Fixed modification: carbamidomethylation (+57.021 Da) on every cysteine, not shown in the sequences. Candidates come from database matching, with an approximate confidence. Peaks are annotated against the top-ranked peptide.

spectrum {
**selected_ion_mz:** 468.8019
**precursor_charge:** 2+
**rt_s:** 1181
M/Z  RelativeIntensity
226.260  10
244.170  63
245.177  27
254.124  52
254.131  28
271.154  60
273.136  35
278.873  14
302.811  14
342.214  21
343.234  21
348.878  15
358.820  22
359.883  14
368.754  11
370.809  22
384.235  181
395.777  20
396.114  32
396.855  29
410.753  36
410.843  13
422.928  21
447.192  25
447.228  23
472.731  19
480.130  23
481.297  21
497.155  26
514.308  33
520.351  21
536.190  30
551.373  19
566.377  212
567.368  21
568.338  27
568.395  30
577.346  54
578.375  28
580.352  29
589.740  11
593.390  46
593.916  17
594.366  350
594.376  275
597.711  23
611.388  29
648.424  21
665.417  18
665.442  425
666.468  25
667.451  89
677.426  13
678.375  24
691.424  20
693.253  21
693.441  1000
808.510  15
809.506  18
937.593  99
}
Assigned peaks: y2 (244.170), b2-NH3 (254.124), b2 (271.154), y3 (343.234), b3 (384.235), b4 (481.297), b5-NH3 (577.346), b5 (594.376), y6 (666.468), b6 (693.441)
Interpretation: NRLPIVPK
Estimated probability: 95%
PTMs: none
Elemental formula: C43H77N13O10
Monoisotopic mass: 935.5916 Da
Intensity explained: 44%
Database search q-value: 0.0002
Protein match: TonB dependent receptor (CCNA_03615, A0A0H3CDK2)
Position in protein: 576-583
Protein's organism: Caulobacter vibrioides
Measured neutral mass: 935.589 Da
Order taken from the database: N1-R2, P7-K8

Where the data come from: This sample is of Caulobacter vibrioides NA1000 origin. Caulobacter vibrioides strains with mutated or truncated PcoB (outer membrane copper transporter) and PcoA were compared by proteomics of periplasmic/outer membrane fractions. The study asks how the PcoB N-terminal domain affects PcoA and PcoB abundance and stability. The sample: strain: NA1000; medium: PYE. Protease for the digest: trypsin. Spectra were acquired on timsTOF Pro.